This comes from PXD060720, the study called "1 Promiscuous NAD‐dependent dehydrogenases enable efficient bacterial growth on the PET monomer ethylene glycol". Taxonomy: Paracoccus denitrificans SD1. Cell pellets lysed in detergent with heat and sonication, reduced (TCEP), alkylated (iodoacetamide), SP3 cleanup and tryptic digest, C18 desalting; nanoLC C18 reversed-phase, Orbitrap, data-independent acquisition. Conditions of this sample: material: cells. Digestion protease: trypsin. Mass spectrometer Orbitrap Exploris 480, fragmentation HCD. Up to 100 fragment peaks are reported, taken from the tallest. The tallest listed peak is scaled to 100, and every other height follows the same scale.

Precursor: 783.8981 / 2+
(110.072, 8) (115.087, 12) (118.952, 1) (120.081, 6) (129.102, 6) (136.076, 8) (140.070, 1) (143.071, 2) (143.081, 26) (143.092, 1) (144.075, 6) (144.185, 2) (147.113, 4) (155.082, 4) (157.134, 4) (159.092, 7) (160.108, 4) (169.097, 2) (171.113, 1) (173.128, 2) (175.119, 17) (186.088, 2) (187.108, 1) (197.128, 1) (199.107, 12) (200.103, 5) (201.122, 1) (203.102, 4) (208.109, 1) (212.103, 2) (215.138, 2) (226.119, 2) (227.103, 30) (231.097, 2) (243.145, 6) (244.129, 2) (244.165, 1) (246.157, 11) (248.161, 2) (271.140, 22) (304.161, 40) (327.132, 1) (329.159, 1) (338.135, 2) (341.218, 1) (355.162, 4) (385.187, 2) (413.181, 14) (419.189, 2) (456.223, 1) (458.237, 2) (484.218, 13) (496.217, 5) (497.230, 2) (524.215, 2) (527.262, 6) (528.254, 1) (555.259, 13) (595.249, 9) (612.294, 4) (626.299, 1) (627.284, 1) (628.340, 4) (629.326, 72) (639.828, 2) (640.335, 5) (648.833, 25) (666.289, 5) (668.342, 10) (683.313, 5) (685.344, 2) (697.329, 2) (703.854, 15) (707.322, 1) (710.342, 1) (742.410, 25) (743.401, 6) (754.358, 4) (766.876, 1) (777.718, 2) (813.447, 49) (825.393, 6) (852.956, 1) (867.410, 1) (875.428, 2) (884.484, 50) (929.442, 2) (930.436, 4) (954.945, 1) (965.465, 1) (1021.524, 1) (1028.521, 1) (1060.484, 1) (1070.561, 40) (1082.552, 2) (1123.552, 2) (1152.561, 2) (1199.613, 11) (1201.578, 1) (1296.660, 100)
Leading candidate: AAQPEWAALPLDER (confidence 0.99)
Modifications: none
Calculated mass: 1565.7838 Da
Error: -1.4 ppm
Explained intensity: 78%
Backbone bonds with an ion: 11 of 13
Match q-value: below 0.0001
Neutral mass: 1565.782 Da
Order not fixed by the main ion series: P10-L11
Peak identities:
1296.66,y11
629.33,y5
884.48,y8
813.45,y7
304.16,y2
1070.56,y9
227.10,internal PE
143.08,b2
742.41,y6
648.83,y11^2
271.14,b3
175.12,y1
703.85,y12-H2O^2
413.18,internal PEW
484.22,internal PEWA
555.26,internal PEWAA
115.09,a2
199.11,internal PE-CO
1199.61,y10
668.34,internal PEWAAL
159.09,immonium W
243.15,a3
825.39,b8
200.10,internal AQ
683.31,b6
666.29,b6-NH3
355.16,internal QPE
612.29,y5-NH3
754.36,b7
497.23,b5
226.12,internal QP
639.83,y11-H2O^2
419.19,y3
329.16,internal WAA